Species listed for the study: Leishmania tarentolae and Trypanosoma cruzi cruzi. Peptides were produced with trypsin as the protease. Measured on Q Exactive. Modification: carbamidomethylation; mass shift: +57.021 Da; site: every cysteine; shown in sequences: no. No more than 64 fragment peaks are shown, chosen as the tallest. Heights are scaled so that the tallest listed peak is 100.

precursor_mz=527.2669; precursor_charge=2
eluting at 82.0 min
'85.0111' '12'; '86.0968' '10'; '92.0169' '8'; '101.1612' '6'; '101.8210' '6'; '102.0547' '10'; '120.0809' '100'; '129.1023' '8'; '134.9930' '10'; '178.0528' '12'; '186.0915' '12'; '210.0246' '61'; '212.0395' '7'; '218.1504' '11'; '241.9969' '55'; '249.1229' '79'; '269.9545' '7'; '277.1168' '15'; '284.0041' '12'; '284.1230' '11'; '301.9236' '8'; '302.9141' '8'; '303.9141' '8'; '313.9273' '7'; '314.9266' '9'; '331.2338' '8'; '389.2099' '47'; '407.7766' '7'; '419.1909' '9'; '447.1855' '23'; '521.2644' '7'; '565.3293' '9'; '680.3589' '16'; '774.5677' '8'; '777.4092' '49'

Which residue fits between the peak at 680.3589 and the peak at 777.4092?
Observed 97.0503, residue mass 97.0528, matched to proline (P).

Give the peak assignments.
imm L/I	86.0968
imm E	102.0547
imm F	120.0809
y1-H2O	129.1023
y2	218.1504
a2	249.1229
b2	277.1168
int PDA	284.1230
y3	331.2338
y7++	389.2099
int PDAY	447.1855
y5	565.3293
y6	680.3589
y7	777.4092

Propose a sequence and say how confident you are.
FEPDAYIAK
Confidence: 0.99

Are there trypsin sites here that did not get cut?
No site was missed.

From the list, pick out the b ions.
b2.